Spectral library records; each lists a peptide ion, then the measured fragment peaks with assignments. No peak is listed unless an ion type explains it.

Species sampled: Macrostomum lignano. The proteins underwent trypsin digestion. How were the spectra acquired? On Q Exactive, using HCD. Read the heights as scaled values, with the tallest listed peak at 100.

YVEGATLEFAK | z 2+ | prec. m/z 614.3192
102.056	2	imm. E
120.081	28	imm. F
129.067	2	int. GA
129.103	18	y1-H2O
130.087	7	y1-NH3
136.076	100	imm. Y
147.113	8	y1
155.082	3	int. AT-H2O
173.092	2	int. AT
187.072	3	int. EG
197.129	2	int. TL-H2O
201.124	5	y2-NH3
215.140	2	int. TL
218.151	2	y2
230.114	2	int. GAT
235.144	80	a2
243.134	2	int. LE
263.139	16	b2
365.219	14	y3
476.250	2	y4-H2O
494.263	10	y4
607.348	5	y5
708.398	5	y6
779.425	2	y7
836.450	11	y8
947.482	5	y9-H2O
965.493	19	y9
Est. probability: 0.99

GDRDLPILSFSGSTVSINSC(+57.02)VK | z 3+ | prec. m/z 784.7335
120.081	100	imm. F
130.086	6	y1-NH3
145.061	5	a2
147.113	12	y1
173.128	12	int. LS-CO
183.149	18	int. LP-CO
201.123	11	int. LS
207.113	21	int. SF-CO
211.144	13	int. LP
235.107	15	int. SF
246.181	6	y2
304.129	6	int. SFS-H2O
322.139	7	int. SFS
324.227	5	int. LPI
327.663	23	b6²⁺
362.112	5	int. NSC(+57.02)
384.207	11	b7²⁺
406.211	15	y3
440.747	10	b8²⁺
444.185	9	b4
475.258	9	b9-H2O²⁺
484.263	10	b9²⁺
493.243	20	y4
548.792	7	b10-H2O²⁺
557.268	21	b5
590.259	4	y5-NH3
601.315	5	b11²⁺
607.286	36	y5
720.371	22	y6
739.412	13	a7
767.404	45	b7
807.403	81	y7
852.494	11	a8
880.488	41	b8
906.471	36	y8
939.528	5	a9
949.510	28	b9-H2O
967.520	31	b9
1007.520	15	y9
1086.594	9	a10
1094.553	12	y10
1114.589	10	b10
1151.571	18	y11
1201.624	6	b11
1238.603	17	y12
1258.641	7	b12
Est. probability: 0.99